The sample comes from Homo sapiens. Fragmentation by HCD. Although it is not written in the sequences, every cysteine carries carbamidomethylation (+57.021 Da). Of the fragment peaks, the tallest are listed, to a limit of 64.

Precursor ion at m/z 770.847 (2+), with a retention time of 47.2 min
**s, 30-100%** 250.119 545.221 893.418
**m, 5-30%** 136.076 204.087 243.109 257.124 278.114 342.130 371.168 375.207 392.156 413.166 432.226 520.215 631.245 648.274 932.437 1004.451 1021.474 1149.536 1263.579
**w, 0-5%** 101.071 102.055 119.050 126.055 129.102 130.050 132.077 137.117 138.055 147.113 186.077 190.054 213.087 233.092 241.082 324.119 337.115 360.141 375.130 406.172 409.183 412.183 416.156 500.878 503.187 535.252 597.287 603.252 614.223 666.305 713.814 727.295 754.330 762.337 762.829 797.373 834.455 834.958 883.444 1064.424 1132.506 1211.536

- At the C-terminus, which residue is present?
  K, lysine.

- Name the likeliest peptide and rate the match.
  NYNQQPSNYGPMK
Reliability: almost certain, 99%
Other contenders: none

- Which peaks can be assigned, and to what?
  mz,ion
893.418,y8
250.119,a2
278.114,b2
432.226,y4
520.215,b4
1263.579,y11
243.109,internal NQ
136.076,Imm-Y
1021.474,y9
1004.451,y9-NH3
371.168,internal NQQ
648.274,b5
375.207,y3
1149.536,y10
631.245,b5-NH3
392.156,b3
257.124,internal QQ
503.187,b4-NH3
101.071,Imm-Q
375.130,b3-NH3
1132.506,y10-NH3
147.113,y1
762.337,prec-NH3²⁺
129.102,y1-H2O
406.172,internal YNQ

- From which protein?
  Heterogeneous nuclear ribonucleoproteins A2/B1 (HNRNPA2B1, P22626), residues 305 to 317.